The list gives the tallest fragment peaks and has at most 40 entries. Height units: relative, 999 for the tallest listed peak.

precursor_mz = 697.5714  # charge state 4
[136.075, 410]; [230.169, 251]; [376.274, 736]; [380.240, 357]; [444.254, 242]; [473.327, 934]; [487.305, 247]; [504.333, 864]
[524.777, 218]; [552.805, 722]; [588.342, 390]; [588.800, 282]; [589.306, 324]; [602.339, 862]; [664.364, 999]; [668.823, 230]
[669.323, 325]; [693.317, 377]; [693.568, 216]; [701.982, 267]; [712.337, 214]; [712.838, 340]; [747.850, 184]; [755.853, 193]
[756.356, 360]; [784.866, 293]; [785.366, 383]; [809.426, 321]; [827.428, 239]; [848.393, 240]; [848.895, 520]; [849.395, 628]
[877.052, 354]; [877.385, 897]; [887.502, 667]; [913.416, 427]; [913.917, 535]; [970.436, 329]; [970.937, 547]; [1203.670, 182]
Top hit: (+229.16)-K(+229.16)GDC(+57.02)EQC(+57.02)SSGQENYC(+57.02)QK(+229.16) plus a sodium ion in place of a proton (+21.982 Da), site not determined - 90%
Source protein: alcohol dehydrogenase (NADP(+)) (CTHT_0000590, G0RYU3)
Observed mass: 2786.256 Da
Fragment annotation:
376.27 → y1 +K(+229.16)
504.33 → y2 +Q
664.36 → y3 +C(+57.02)
827.43 → y4 +Y
380.24 → b3^2 +(+229.16)-K(+229.16)GD
524.78 → b5^2 +C(+57.02)E
588.80 → b6^2 +Q
668.82 → b7^2 +C(+57.02)
712.34 → b8^2 +S
755.85 → b9^2 +S
848.39 → b11^2 +GQ
487.31 → y2-NH3
693.32 → precursor-NH3^4
136.08 → imm Y
230.17 → tag ion
589.31 → b6^2 isotope
669.32 → b7^2 isotope
693.57 → precursor-NH3^4 isotope
712.84 → b8^2 isotope

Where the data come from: Sample: Thermochaetoides thermophila. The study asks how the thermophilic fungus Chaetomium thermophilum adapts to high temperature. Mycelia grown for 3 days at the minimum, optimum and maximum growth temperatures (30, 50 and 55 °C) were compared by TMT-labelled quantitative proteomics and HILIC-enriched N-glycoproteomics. Sample conditions: strain: CGMCC 3.17990; material: mycelium; medium: CCM medium; time: 3 days growth; temperature: 30, 50 and 55 °C mixed in one TMT set; fraction: 10. Proteolysis: trypsin. MS instrument: Q Exactive Plus | fragmentation: HCD.